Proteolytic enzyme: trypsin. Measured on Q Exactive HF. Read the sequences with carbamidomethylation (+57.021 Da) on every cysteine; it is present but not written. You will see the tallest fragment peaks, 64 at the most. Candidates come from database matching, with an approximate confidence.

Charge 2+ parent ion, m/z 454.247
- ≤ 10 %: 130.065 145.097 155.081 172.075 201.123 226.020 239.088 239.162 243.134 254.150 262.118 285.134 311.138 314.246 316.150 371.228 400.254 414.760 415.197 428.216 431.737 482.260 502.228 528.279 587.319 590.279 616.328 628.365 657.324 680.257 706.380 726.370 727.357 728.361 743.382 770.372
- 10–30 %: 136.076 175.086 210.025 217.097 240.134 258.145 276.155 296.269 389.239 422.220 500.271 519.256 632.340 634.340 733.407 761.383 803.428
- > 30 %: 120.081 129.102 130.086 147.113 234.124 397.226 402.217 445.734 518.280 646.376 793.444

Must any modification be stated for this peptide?
No, none to report.

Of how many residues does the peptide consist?
It contains 7 residues.

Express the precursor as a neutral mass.
906.479 Da, where the mass equals 2 times (m/z − 1.00728).

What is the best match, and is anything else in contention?
NFKELEK (prob. 0.99)

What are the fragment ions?
mz,ion
120.081,immonium F
129.102,y1-H2O
130.086,y1-NH3
147.113,y1
234.124,a2
243.134,internal-EL
258.145,y2-H2O
262.118,b2
276.155,y2
371.228,y3-H2O
389.239,y3
397.226,y6++
445.734,parent-NH3++
500.271,y4-H2O
502.228,b4-NH3
518.280,y4
519.256,b4
628.365,y5-H2O
632.340,b5
646.376,y5
761.383,b6
793.444,y6

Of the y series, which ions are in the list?
y1, y2, y3, y4, y5 and y6.